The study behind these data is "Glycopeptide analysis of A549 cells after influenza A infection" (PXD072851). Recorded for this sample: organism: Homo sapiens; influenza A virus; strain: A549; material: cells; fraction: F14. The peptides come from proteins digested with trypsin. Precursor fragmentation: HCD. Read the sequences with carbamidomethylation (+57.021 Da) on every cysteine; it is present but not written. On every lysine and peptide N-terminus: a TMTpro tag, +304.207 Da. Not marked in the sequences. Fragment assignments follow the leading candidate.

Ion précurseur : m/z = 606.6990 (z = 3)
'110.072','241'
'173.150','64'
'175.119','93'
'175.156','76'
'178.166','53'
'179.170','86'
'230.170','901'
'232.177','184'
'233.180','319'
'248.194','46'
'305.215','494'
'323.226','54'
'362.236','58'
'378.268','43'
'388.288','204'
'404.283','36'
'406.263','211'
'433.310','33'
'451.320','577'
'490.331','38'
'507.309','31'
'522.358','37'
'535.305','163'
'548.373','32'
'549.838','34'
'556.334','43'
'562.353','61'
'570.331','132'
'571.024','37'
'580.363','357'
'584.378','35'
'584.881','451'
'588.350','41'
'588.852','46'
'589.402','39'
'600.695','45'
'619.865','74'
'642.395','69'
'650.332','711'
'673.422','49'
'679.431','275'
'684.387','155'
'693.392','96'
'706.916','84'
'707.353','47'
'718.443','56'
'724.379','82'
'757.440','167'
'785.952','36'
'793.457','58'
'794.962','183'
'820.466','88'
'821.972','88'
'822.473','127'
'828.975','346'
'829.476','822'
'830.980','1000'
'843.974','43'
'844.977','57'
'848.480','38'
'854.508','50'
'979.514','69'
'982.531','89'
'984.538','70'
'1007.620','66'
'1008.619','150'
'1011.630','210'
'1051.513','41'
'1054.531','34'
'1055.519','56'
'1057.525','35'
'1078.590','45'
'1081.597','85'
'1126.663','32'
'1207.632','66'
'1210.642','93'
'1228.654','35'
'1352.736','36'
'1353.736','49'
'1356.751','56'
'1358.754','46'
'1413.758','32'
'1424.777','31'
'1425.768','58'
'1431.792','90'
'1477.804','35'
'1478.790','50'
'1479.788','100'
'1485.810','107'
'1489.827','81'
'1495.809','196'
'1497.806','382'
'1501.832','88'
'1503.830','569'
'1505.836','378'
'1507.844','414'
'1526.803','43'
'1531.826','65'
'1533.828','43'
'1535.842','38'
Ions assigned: tag ion = 305.215, a1 = 378.268, b1 = 406.263, y1-H2O = 433.310, y1 = 451.320, a2 = 507.309, b2 = 535.305, y2-H2O = 562.353, b5++ = 570.331, y2 = 580.363, y5++ = 584.881, internal GKV = 589.402, prec-H2O+++ = 600.695, b6++ = 619.865, y6++ = 642.395, b3 = 650.332, y3 = 679.431, b7++ = 684.387, y7++ = 706.916, b4 = 707.353, internal GKVE = 718.443
Top hit: TEDGKVEK
Confidence in the match: 0.99
Molecular formula: C61[13C]21H139N13[15N]6O25 | Monoisotopic mass: 1817.0716 Da | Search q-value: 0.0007